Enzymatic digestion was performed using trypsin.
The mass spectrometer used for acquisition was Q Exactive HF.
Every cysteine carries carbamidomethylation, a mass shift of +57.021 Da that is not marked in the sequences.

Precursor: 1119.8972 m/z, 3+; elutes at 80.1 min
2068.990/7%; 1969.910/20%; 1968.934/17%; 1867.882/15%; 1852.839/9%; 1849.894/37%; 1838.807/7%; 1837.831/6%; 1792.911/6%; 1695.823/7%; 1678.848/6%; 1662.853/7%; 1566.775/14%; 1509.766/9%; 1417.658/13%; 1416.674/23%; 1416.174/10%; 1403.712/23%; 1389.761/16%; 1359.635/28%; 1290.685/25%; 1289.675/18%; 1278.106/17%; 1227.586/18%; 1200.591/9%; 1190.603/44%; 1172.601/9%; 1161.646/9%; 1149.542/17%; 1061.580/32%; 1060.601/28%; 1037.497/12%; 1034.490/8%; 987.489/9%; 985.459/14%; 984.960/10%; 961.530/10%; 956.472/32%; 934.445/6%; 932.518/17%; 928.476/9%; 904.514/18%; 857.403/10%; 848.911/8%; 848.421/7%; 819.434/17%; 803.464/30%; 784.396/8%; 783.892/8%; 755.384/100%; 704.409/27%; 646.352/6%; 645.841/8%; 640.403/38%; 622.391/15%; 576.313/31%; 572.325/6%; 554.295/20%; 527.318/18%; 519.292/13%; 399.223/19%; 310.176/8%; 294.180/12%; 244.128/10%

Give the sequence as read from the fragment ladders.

Converting the precursor at m/z 1119.8972 (3+) to neutral mass gives 3356.670 Da.

The y ladder begins at 19.018 (water plus a proton) and is read from the C-terminus:
y2 294.180: +275.162 = a gap (could be F + K, in either order)
y? 519.292: +225.112 = a gap (could be P + Q, in either order)
y? 576.313: +57.021 = G
y? 704.409: +128.096 = K
y? 819.434: +115.025 = D
y? 932.518: +113.084 = L/I
y? 1190.603: +258.085 = perhaps E + E
y? 1289.675: +99.072 = V
y? 1403.712: +114.037 = N
y? 1566.775: +163.063 = Y
y? 1695.823: +129.048 = E
y? 1867.882: +172.059 = a gap (could be D + G, in either order)
y? 1968.934: +101.052 = T
Whole peptide (MH+) minus the last y ion: 1388.74 = a gap that this step does not resolve

b series, N-terminal residue first, counted from a proton (1.007):
b? 399.223: +398.216 = a gap that this step does not resolve
b? 527.318: +128.095 = K
b? 640.403: +113.085 = L/I
b? 803.464: +163.061 = Y
b? 904.514: +101.050 = T
b? 961.530: +57.016 = G
b? 1060.601: +99.071 = V
b? 1161.646: +101.045 = T
b? 1290.685: +129.039 = E
b? 1389.761: +99.076 = V
b? 1662.853: +273.092 = a gap (could be S + W, in either order)
b? 2068.990: +406.137 = a gap that this step does not resolve

Combined: [398.216]KLYTGVTEVT[172.059]EYNV[258.085]LDKG[225.112][275.162]. These steps give only the mass of each gap. Leu and Ile weigh the same, so both are written L.

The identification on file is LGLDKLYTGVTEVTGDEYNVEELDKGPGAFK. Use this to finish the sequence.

- LGLD: calculated 398.217, observed 398.216
- GD: calculated 172.048, observed 172.059
- EE: calculated 258.085, observed 258.085
- PGA: calculated 225.111, observed 225.112
- FK: calculated 275.163, observed 275.162
Whole peptide: calculated 3356.666 Da, measured 3356.670.

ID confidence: 0.99
Peak labels: 1190.60 = y(11) | 640.40 = b(6) | 576.31 = y(6) | 803.46 = b(7) | 1359.64 = y(25)(2+) | 1060.60 = b(10) | 704.41 = y(7) | 1290.69 = b(12) | 1403.71 = y(13) | 1416.67 = y(26)(2+) 13C | 399.22 = b(4) | 904.51 = b(8) | 527.32 = b(5) | 1227.59 = y(23)(2+) | 1289.68 = y(12) | 1149.54 = y(21)(2+) | 932.52 = y(9) | 819.43 = y(8) | 1968.93 = y(18) | 1278.11 = y(24)(2+) | 1389.76 = b(13) | 622.39 = b(6)-H2O | 1867.88 = y(17) | 1566.78 = y(14) | 985.46 = y(18)(2+) 13C | 519.29 = y(5) | 294.18 = y(2) | 984.96 = y(18)(2+) | 961.53 = b(9) | 244.13 = internal DK | 1416.17 = y(26)(2+) | 1172.60 = y(11)-H2O | 1161.65 = b(11) | 784.40 = y(14)(2+) 13C | 1034.49 = y(19)(2+) | 645.84 = b(12)(2+) | 783.89 = y(14)(2+) | 1695.82 = y(15) | 2068.99 = b(19) | 1662.85 = b(16) | 848.42 = y(15)(2+) | 572.33 = b(11)-H2O(2+) | 934.45 = y(17)(2+)